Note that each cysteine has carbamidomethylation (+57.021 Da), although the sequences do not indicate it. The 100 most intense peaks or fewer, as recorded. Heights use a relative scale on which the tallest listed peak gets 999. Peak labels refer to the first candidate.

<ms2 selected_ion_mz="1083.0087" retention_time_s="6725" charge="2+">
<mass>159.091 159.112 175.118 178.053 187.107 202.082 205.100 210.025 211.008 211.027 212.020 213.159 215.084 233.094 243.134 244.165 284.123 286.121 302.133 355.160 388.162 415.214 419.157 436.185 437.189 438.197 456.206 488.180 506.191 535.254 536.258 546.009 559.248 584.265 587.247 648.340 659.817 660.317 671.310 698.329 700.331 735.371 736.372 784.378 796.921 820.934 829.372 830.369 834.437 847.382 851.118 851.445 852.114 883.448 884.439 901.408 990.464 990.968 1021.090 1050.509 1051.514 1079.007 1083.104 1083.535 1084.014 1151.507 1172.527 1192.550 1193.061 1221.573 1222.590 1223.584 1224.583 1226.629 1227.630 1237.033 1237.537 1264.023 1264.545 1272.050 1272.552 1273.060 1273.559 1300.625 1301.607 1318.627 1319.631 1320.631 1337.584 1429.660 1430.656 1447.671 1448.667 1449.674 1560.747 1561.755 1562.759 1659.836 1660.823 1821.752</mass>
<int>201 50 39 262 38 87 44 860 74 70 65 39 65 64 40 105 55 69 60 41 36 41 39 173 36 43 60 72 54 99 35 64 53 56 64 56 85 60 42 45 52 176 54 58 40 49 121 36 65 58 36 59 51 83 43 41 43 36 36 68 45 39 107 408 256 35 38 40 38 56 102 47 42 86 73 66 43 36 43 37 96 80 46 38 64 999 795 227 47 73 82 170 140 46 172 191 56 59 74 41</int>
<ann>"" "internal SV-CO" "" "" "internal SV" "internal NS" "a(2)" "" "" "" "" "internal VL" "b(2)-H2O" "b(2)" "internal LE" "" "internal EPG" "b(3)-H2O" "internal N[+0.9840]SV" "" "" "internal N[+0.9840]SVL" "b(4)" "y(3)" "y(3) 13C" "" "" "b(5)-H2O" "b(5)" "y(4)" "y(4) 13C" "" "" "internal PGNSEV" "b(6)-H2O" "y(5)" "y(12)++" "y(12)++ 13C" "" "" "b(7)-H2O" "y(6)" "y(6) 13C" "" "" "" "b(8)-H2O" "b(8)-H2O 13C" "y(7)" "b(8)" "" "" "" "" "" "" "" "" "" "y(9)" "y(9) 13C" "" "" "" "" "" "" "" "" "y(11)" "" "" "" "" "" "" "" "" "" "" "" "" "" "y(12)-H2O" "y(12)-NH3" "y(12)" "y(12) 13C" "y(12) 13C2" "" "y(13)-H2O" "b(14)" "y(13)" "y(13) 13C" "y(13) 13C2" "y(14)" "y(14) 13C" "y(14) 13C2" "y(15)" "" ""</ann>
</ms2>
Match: MTAN[+0.9840]SVLEPGNSEVSLVCEK
Assignment confidence: 98%
PTMs: deamidation on N4; Molecular formula: C89H149N23O35S2; Calculated monoisotopic mass: 2164.0028 Da; Error: +0.0 ppm; Share of listed intensity explained: 54%; Bond coverage: 13 of 19; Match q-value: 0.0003; Protein match: RNA-binding protein RO60 (RO60, P10155); Position in protein: 288-307; Taxon: Homo sapiens; Observed mass: 2164.003 Da

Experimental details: Organisms in this study: Homo sapiens and Mus musculus. The digest was prepared with trypsin. Acquisition instrument: Q Exactive.